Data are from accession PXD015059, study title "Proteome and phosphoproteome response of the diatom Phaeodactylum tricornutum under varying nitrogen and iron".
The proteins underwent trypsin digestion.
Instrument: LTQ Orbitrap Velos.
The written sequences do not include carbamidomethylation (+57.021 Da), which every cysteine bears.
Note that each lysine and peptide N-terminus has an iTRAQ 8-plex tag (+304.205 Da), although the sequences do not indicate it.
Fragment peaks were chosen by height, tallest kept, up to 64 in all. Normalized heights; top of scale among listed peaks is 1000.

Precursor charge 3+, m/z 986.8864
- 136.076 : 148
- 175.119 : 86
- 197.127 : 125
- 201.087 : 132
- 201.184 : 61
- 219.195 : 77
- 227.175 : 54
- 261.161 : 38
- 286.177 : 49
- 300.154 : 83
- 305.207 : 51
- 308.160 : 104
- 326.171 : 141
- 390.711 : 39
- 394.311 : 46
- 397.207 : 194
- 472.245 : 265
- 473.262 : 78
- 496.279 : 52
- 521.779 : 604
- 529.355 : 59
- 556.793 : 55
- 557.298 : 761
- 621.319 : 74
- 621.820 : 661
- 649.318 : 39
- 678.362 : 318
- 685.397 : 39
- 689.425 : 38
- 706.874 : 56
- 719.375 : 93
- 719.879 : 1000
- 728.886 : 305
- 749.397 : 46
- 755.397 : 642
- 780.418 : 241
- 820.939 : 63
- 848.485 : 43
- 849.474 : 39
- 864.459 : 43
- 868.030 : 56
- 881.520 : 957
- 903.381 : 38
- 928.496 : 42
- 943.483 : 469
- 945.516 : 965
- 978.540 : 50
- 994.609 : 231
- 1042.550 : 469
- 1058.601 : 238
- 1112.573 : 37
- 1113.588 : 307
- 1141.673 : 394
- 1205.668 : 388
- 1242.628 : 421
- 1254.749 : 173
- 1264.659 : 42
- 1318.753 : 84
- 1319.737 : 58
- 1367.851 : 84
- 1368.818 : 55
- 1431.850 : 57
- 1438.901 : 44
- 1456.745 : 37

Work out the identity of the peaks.
175.119 y1, 678.362 y6, 749.397 y7, 945.516 y9, 473.262 y9^2+, 1058.601 y10, 1205.668 y11, 1318.753 y12, 1431.850 y13, 780.418 b4, 943.483 b5, 1042.550 b6, 1113.588 b7, 1242.628 b8, 685.397 y7-CH4SO, 881.520 y9-CH4SO, 928.496 y9-NH3, 1141.673 y11-CH4SO, 1254.749 y12-CH4SO, 286.177 int LTA, 300.154 int VAE, 136.076 imm(Y)

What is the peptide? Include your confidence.
M(+15.99)QSLYVAELTALLFIPVAATLM(+15.99)AR
Assignment confidence: almost certain, 99%

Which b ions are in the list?
b4, b5, b6, b7 and b8.